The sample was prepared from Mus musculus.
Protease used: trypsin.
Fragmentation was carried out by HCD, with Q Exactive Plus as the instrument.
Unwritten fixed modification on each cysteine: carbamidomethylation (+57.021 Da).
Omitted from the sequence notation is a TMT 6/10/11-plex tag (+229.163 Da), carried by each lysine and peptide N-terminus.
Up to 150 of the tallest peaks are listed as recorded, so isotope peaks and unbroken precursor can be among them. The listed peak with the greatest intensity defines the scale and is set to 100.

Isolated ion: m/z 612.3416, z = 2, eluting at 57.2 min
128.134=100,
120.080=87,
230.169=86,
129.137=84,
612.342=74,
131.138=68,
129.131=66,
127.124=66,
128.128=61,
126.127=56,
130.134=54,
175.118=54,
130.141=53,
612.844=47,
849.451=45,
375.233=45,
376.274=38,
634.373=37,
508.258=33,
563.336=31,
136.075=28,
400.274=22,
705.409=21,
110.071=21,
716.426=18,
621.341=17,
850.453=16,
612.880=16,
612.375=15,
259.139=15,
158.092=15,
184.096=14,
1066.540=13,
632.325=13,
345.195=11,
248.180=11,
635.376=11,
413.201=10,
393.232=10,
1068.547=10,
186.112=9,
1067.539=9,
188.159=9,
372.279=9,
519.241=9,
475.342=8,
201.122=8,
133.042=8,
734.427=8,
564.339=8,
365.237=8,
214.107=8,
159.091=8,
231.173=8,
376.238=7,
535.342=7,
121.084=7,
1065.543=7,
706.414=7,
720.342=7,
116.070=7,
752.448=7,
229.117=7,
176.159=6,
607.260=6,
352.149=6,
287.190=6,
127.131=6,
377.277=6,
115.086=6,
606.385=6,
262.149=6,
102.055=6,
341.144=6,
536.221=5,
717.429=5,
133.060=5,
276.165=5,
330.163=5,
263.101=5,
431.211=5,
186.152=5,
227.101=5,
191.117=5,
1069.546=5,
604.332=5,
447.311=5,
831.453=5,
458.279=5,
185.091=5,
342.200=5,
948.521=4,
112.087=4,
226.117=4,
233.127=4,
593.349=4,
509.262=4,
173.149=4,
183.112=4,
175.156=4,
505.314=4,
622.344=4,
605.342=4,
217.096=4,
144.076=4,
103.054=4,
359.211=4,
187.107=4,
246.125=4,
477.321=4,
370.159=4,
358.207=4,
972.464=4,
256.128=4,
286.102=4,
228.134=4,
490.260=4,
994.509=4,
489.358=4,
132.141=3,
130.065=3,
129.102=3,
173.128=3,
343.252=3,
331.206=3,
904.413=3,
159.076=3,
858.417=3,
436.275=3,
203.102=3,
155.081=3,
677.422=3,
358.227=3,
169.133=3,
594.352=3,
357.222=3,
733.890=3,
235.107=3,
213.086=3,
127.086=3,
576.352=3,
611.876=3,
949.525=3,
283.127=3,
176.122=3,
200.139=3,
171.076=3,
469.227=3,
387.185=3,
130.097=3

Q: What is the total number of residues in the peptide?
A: Peptide length = 8 residues.

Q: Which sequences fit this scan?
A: YDLLDVTR, very high, 99%

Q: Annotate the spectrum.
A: y1 (175.12); y2 (276.17); y3 (375.23); y4 (490.26); y6 (716.43); y7 (831.45); b1 (393.23); b2 (508.26); b3 (621.34); b4 (734.43); b5 (849.45); b6 (948.52); y1-NH3 (158.09); y2-NH3 (259.14); y3-H2O (357.22); y3-NH3 (358.21); a1 (365.24); a3 (593.35); parent++ (612.34); int DLL (342.20); immonium R-NH3 (112.09); immonium Y (136.08); intact tag (230.17); reporter (126.13); reporter (127.12); reporter (127.13); reporter (128.13); reporter (128.13); reporter (129.13); reporter (129.14); reporter (130.13); reporter (130.14); reporter (131.14); reporter M+1 (132.14); y1 M+1 (176.12); intact tag M+1 (231.17); y3 M+1 (376.24); b2 M+1 (509.26); a3 M+1 (594.35); parent++ M+1 (612.84); b3 M+1 (622.34); y6 M+1 (717.43); b5 M+1 (850.45); b6 M+1 (949.53)

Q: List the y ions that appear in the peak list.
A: y1, y2, y3, y4, y6 and y7.

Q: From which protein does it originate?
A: Alpha-N-acetylglucosaminidase (Naglu, O88325), residues 556 to 563.